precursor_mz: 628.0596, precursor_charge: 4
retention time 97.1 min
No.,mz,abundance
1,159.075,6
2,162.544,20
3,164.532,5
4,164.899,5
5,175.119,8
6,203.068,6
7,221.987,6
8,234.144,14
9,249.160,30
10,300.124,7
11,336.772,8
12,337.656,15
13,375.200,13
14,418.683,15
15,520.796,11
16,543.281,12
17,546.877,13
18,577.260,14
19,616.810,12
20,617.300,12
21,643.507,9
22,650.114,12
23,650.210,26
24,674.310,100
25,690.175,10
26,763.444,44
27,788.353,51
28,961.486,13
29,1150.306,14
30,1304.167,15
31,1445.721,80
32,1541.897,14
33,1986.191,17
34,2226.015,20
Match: DKVAGHSLGYGFVNYLNPSDAER
Chance of being right: 0.90
Mods: none | Elemental formula: C111H165N31O36 | Error: +2.4 ppm | Matched intensity: 47% | Precursor neutral mass: 2508.209 Da
What each peak is: 175.119: y1 | 375.200: y3 | 577.260: y5 | 674.310: y6 | 337.656: y6^2 | 788.353: y7 | 543.281: b11^2 | 616.810: b12^2 | 1445.721: b14 | 203.068: int. SD

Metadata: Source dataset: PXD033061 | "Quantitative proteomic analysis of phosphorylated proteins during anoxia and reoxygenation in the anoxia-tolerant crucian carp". The sample was sourced from Carassius carassius. Conditions of this sample: material: brain; extract: phosphopeptides (TiO2 enrichment). Enzyme used for proteolysis: trypsin. Instrument of acquisition: Q Exactive.